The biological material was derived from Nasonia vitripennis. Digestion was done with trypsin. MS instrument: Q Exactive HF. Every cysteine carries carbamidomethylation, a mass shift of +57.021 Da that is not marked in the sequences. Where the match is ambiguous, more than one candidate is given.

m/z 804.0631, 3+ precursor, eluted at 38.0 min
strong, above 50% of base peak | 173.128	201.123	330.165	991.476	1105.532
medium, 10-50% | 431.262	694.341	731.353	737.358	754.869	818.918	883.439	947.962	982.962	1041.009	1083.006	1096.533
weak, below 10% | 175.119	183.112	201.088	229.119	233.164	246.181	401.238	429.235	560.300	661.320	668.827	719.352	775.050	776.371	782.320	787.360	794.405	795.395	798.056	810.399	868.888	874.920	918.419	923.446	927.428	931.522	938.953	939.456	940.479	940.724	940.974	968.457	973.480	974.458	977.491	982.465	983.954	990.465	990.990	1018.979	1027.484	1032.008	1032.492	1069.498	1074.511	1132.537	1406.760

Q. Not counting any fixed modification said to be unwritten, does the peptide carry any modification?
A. No modification to report.

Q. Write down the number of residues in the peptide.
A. The peptide has 21 residues.

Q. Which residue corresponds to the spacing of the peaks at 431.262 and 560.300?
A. The separation is 129.038, consistent with glutamate (E) at residue mass 129.043.

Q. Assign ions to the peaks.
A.
y2 +VK: 246.18
y4 +GQ: 431.26
y5 +E: 560.30
y7 +SF: 794.41
y8 +E: 923.45
y11++ +QRE: 668.83
y12++ +T: 719.35
y13++ +A: 754.87
y14++ +K: 818.92
y15++ +E: 883.44
y16++ +E: 947.96
y17++ +S: 991.48
y18++ +V: 1041.01
y18+++: 694.34
y19++ +E: 1105.53
y19+++: 737.36
y20+++ +L: 775.05
b2 +SL: 201.12
b3 +E: 330.17
b4 +V: 429.24
b9: 973.48
b17++: 990.47
b18++ +G: 1018.98
b19++ +Q: 1083.01
b20++ +V: 1132.54
y14-NH3++: 810.40
y15-NH3++: 874.92
y16-H2O++: 938.95
y17-H2O++: 982.47
y17-NH3++: 982.96
y18-H2O++: 1032.01
y18-NH3++: 1032.49
y19-H2O++: 1096.53
b2-H2O: 183.11
a2: 173.13
a4: 401.24
parent-H2O+++: 798.06
int. EV: 229.12
y16-H2O++ isotope: 939.46

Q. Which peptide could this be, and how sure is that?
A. SLEVSEEKATQREESFEGQVK, probability 0.99